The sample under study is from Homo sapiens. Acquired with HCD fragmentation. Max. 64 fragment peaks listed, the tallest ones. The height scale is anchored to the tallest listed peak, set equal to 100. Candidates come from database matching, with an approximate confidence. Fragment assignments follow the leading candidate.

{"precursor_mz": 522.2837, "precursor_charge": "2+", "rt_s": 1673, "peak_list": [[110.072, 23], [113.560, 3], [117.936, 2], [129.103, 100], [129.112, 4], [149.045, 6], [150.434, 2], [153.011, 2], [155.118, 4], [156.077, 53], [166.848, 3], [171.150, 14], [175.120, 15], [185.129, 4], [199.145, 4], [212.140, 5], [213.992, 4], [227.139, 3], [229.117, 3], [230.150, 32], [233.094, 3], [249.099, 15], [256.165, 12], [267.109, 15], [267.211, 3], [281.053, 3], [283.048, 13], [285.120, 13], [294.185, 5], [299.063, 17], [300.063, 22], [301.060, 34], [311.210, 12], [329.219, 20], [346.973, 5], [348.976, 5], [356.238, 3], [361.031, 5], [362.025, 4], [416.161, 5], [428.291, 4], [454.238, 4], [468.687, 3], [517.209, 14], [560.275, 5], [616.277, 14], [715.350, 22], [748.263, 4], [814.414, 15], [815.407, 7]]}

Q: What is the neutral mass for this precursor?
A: Multiplying (m/z − 1.00728) by 2 gives a neutral mass of 1042.553 Da.

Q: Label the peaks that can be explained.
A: 110.072 immonium H | 156.077 y1 | 171.150 VV-28 internal | 199.145 VV internal | 212.140 b2-18 | 230.150 b2 | 233.094 TM internal | 267.109 y2-18 | 285.120 y2 | 311.210 b3-18 | 329.219 b3 | 416.161 y3 | 428.291 b4 | 517.209 y4 | 616.277 y5 | 715.350 y6 | 814.414 y7

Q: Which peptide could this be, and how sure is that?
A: TKVVVTMEH, confident, 99%

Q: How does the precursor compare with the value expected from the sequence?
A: That is an error of +4.5 ppm, since the calculated m/z is 522.2813.

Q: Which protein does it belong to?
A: Succinyl-CoA:3-ketoacid coenzyme A transferase 1, mitochondrial (OXCT1, P55809), residues 435 to 443.